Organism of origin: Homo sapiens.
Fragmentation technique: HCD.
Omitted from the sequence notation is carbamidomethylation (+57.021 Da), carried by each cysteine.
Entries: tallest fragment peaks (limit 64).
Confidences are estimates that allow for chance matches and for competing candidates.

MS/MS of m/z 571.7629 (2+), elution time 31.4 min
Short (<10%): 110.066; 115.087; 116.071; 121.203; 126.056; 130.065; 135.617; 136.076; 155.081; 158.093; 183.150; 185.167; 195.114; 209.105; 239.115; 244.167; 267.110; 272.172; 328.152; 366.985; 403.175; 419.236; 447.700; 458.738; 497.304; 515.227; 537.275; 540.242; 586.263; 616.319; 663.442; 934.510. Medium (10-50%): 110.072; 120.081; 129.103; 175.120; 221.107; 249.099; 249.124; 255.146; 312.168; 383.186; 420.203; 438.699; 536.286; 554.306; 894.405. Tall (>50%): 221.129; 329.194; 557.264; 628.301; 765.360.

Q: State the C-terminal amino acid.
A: Arginine, i.e. R.

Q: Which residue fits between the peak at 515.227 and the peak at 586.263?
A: That is a gap of 71.036, so it matches alanine (A) (residue mass 71.037).

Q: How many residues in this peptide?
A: It contains 9 residues.

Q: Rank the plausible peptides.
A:
1. TFEHAHNMR (0.99)

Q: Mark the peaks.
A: 110.072: imm H, 120.081: imm F, 158.093: y1-NH3, 175.120: y1, 209.105: int. HA, 221.129: a2, 239.115: int. EH-CO, 249.099: int. EH-H2O, 249.124: b2, 267.110: int. EH, 383.186: y6++, 403.175: y3-NH3, 420.203: y3, 438.699: y7-H2O++, 447.700: y7++, 515.227: b4, 540.242: y4-NH3, 557.264: y4, 586.263: b5, 628.301: y5, 765.360: y6, 894.405: y7

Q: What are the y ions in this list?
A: y1, y3, y4, y5, y6 and y7.

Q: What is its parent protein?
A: Elongation factor 2 (EEF2, P13639), residues 487 to 495.